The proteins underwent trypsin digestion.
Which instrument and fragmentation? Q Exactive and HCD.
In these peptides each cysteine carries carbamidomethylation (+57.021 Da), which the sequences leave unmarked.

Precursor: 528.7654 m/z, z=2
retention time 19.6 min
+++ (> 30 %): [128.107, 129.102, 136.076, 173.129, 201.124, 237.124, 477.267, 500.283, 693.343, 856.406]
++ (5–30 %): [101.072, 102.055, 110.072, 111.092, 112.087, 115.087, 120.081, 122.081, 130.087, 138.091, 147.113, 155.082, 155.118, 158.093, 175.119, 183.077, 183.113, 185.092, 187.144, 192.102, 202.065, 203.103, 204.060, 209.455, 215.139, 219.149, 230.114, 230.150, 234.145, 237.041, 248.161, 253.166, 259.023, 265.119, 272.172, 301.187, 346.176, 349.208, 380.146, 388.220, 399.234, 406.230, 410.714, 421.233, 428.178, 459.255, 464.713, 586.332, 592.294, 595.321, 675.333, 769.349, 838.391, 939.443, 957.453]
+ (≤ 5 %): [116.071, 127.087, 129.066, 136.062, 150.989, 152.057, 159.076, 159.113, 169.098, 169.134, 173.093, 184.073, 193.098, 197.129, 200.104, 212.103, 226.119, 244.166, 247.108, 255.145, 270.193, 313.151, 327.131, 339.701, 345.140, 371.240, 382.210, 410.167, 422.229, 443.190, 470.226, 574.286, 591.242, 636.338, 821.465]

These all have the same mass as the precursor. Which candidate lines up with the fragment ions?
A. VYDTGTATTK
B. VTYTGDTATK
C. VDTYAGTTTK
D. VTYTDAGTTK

Option D.

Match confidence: very high, 99%
Peak identities:
* 147.113 = y1
* 248.161 = y2
* 349.208 = y3
* 406.230 = y4
* 477.267 = y5
* 592.294 = y6
* 693.343 = y7
* 856.406 = y8
* 957.453 = y9
* 201.124 = b2
* 129.102 = y1-H2O
* 130.087 = y1-NH3
* 230.150 = y2-H2O
* 388.220 = y4-H2O
* 459.255 = y5-H2O
* 574.286 = y6-H2O
* 675.333 = y7-H2O
* 838.391 = y8-H2O
* 939.443 = y9-H2O
* 470.226 = y9-H2O++
* 183.113 = b2-H2O
* 346.176 = b3-H2O
* 173.129 = a2
* 101.072 = AG-CO internal
* 129.066 = AG internal
* 159.076 = GT internal
* 185.092 = TT-H2O internal
* 203.103 = TT internal
* 212.103 = AGT-H2O internal
* 230.114 = AGT internal
* 237.124 = TY-CO internal
* 247.108 = TY-H2O internal
* 265.119 = TY internal
* 345.140 = TDAG internal
* 380.146 = YTD internal
* 136.076 = immonium Y